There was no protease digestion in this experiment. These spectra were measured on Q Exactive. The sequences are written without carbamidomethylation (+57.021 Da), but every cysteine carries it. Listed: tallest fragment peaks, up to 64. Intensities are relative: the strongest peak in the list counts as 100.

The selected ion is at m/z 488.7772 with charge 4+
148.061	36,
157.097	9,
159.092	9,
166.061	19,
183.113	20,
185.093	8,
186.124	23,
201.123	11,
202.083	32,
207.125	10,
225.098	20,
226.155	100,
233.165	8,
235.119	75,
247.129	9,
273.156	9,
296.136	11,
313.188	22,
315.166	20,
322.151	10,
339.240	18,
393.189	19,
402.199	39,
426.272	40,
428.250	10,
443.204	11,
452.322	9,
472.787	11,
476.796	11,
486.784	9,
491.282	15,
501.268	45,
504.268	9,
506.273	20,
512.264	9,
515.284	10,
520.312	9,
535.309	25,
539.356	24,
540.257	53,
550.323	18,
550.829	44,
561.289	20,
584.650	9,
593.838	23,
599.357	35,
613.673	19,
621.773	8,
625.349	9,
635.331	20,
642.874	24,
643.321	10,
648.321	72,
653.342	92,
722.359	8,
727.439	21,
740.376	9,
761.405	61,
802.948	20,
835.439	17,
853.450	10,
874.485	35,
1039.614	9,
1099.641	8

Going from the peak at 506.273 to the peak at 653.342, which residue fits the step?
For a gap of 147.069, the match is phenylalanine (F), with residue mass 147.068.

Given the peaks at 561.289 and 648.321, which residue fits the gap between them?
It works out to 87.032, which fits serine (S) (residue mass 87.032).

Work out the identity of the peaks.
mz,ion
148.061,y1
247.129,y2
504.268,y4
561.289,y5
648.321,y6
761.405,y7
874.485,y8
1099.641,y10
550.323,y10++
593.838,y11++
802.948,y15++
613.673,y17+++
506.273,b5
653.342,b6
853.450,b8
635.331,b6-H2O
625.349,a6
273.156,int. SGK
296.136,int. HSA
313.188,int. SPK
315.166,int. GKE
322.151,int. PHS
339.240,int. PKI
393.189,int. PHSA
402.199,int. SGKE
426.272,int. ISPK
443.204,int. HSAF
452.322,int. PKII
539.356,int. PKIIS
540.257,int. PHSAF

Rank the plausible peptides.
IPHSAFISPKIISGKEVE - secure

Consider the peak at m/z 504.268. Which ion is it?
m/z 504.268 = y4; the last 4 residues (KEVE), charge 1+.

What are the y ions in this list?
y1, y2, y4, y5, y6, y7, y8, y10, y11, y15 and y17.